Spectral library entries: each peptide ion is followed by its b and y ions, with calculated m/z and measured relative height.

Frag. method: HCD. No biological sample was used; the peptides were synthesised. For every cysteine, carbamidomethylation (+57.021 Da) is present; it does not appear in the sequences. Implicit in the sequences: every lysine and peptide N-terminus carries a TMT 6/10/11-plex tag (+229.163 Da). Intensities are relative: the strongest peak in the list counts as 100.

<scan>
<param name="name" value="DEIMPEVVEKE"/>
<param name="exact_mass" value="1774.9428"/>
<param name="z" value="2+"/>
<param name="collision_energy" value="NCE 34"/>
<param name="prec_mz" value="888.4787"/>
<mz_values>148.060 345.197 474.240 505.318 587.324 634.361 718.364 733.429 814.952 832.498 944.460 961.540 1043.528 1058.593 1142.596 1189.634 1271.639 1302.718 1431.760</mz_values>
<intensity_values>2 56 100 37 93 28 88 19 31 14 22 6 17 83 12 32 9 9 7</intensity_values>
<assignment>"y1" "b1" "b2" "y2" "b3" "y3" "b4" "y4" "b10(2+)" "y5" "b6" "y6" "b7" "y7" "b8" "y8" "b9" "y9" "y10"</assignment>
</scan>

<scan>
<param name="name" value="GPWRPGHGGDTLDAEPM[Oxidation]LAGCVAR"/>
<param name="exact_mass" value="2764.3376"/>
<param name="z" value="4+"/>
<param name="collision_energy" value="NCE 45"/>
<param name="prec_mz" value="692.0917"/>
<mz_values>175.119 246.156 287.192 339.858 345.224 358.865 363.716 384.244 416.214 440.753 449.897 505.255 509.283 525.934 537.793 562.277 566.304 570.324 623.818 633.314 674.341 726.425 730.883 746.398 788.397 823.915 880.499 888.437 893.433 990.486 1246.628 1347.676 1418.677</mz_values>
<intensity_values>41 8 18 2 5 2 4 1 16 4 5 5 10 3 4 45 8 7 100 59 20 8 9 55 84 9 3 8 6 6 4 4 9</intensity_values>
<assignment>"y1" "y2" "b1" "b7(3+)" "y3" "b8(3+)" "b4(2+)" "b2" "b10(3+)" "b6(2+)" "b11(3+)" "y4" "b7(2+)" "b13(3+)" "b8(2+)" "y5" "b9(2+)" "b3" "b10(2+)" "y6" "b11(2+)" "b4" "b12(2+)" "y7" "b13(2+)" "b14(2+)" "b6" "b15(2+)" "y8" "y9" "b10" "b11" "y13"</assignment>
</scan>

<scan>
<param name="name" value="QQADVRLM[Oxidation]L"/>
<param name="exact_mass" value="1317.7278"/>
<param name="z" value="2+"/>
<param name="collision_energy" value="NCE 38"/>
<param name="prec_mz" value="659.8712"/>
<mz_values>279.137 358.229 392.221 464.264 486.287 520.806 548.323 557.324 594.324 647.391 672.351 771.420 833.455 961.514</mz_values>
<intensity_values>3 15 1 13 9 3 1 6 3 27 100 5 1 2</intensity_values>
<assignment>"y2" "b1" "y3" "b6(2+)" "b2" "b7(2+)" "y4" "b3" "b8(2+)" "y5" "b4" "b5" "y7" "y8"</assignment>
</scan>

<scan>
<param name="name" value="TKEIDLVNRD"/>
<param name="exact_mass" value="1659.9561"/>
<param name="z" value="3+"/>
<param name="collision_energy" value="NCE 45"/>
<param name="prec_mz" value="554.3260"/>
<mz_values>134.045 290.146 331.218 344.742 404.189 409.263 465.805 503.257 523.318 579.860 616.341 629.395 686.416 731.368 844.452 973.495 1045.629</mz_values>
<intensity_values>4 4 4 6 6 18 7 5 100 15 37 3 5 6 7 3 3</intensity_values>
<assignment>"y1" "y2" "b1" "b2(2+)" "y3" "b3(2+)" "b4(2+)" "y4" "b5(2+)" "b6(2+)" "y5" "b7(2+)" "b8(2+)" "y6" "y7" "y8" "b5"</assignment>
</scan>

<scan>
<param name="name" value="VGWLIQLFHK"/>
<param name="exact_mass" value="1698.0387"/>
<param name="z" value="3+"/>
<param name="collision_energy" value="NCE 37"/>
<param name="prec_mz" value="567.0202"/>
<mz_values>257.171 330.705 376.276 386.260 387.247 451.276 507.819 513.335 572.339 660.403 662.392 685.423 685.911 773.487 798.508 901.546 926.566 1014.630 1039.650 1186.719</mz_values>
<intensity_values>48 12 68 8 5 3 3 71 51 45 3 100 2 25 46 10 41 4 10 4</intensity_values>
<assignment>"y2(2+)" "y3(2+)" "y1" "b2" "y4(2+)" "y5(2+)" "y6(2+)" "y2" "b3" "y3" "b9(2+)" "b4" "y9(2+)" "y4" "b5" "y5" "b6" "y6" "b7" "b8"</assignment>
</scan>

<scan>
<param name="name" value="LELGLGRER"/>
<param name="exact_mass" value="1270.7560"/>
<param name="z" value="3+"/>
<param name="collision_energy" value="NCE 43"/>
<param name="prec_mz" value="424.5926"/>
<mz_values>175.119 230.635 259.146 304.162 315.688 343.254 344.198 400.741 460.263 465.262 472.297 484.808 517.284 585.381 630.368 642.402 687.390 800.474 812.508 929.516</mz_values>
<intensity_values>48 2 5 14 4 57 8 25 1 11 100 2 4 15 1 26 6 3 1 2</intensity_values>
<assignment>"y1" "y3(2+)" "y4(2+)" "y2" "y5(2+)" "b1" "y6(2+)" "y7(2+)" "y3" "y8(2+)" "b2" "b7(2+)" "y4" "b3" "y5" "b4" "y6" "y7" "b6" "y8"</assignment>
</scan>

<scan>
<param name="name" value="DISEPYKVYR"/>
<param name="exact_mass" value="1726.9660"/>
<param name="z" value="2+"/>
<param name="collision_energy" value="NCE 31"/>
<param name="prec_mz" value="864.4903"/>
<mz_values>175.119 338.182 345.197 437.251 458.281 527.816 545.313 592.337 635.853 646.369 674.356 692.395 695.903 777.434 794.509 934.472 1054.625 1183.667 1270.699 1291.730 1383.783 1390.798 1553.862</mz_values>
<intensity_values>20 6 48 5 23 25 19 5 6 28 50 94 15 22 7 5 100 15 56 8 50 11 31</intensity_values>
<assignment>"y1" "y2" "b1" "y3" "b2" "y6(2+)" "b3" "y7(2+)" "y8(2+)" "b7(2+)" "b4" "y9(2+)" "b8(2+)" "b9(2+)" "y4" "b6" "y6" "y7" "y8" "b7" "y9" "b8" "b9"</assignment>
</scan>

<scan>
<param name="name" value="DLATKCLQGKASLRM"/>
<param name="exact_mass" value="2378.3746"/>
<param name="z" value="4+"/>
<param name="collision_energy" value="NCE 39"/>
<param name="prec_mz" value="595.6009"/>
<mz_values>150.058 306.159 345.197 419.243 458.281 494.316 496.300 506.276 529.318 560.329 574.331 577.313 601.697 616.871 617.695 625.376 630.366 630.873 641.374 654.387 679.069 692.081 694.902 696.886 723.413 961.558 991.592 1119.651</mz_values>
<intensity_values>7 11 100 7 39 50 11 7 39 25 46 14 18 14 4 11 14 14 7 21 21 21 11 7 4 4 7 4</intensity_values>
<assignment>"y1" "y2" "b1" "y3" "b2" "b5(2+)" "y7(2+)" "y4" "b3" "y8(2+)" "b6(2+)" "y5" "b10(3+)" "y9(2+)" "y12(3+)" "b11(3+)" "b4" "b7(2+)" "y13(3+)" "b12(3+)" "y14(3+)" "b13(3+)" "b8(2+)" "y10(2+)" "b9(2+)" "y13(2+)" "y7" "y8"</assignment>
</scan>

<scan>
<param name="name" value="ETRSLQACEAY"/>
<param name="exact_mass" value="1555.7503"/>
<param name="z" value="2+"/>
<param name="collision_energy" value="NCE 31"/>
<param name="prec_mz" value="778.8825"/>
<mz_values>182.081 253.118 359.213 408.742 460.260 472.772 508.290 542.192 588.306 616.362 652.827 688.346 703.394 816.478 944.536 1015.573 1097.504 1175.604 1198.552 1304.647 1375.684</mz_values>
<intensity_values>11 5 8 3 1 9 8 3 23 3 100 63 2 4 9 7 2 3 12 7 3</intensity_values>
<assignment>"y1" "y2" "b1" "b5(2+)" "b2" "b6(2+)" "b7(2+)" "y4" "b8(2+)" "b3" "b9(2+)" "b10(2+)" "b4" "b5" "b6" "b7" "y9" "b8" "y10" "b9" "b10"</assignment>
</scan>

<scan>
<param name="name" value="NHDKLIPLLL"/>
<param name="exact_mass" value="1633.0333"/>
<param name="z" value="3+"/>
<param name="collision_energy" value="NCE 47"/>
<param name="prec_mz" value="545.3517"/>
<mz_values>132.102 241.140 245.186 298.653 344.213 477.282 481.272 533.824 590.366 596.299 638.893 695.435 953.557 1066.641</mz_values>
<intensity_values>13 27 11 81 23 100 11 86 29 47 3 2 2 1</intensity_values>
<assignment>"y1" "b2(2+)" "y2" "b3(2+)" "b1" "b4(2+)" "b2" "b5(2+)" "b6(2+)" "b3" "b7(2+)" "b8(2+)" "b4" "b5"</assignment>
</scan>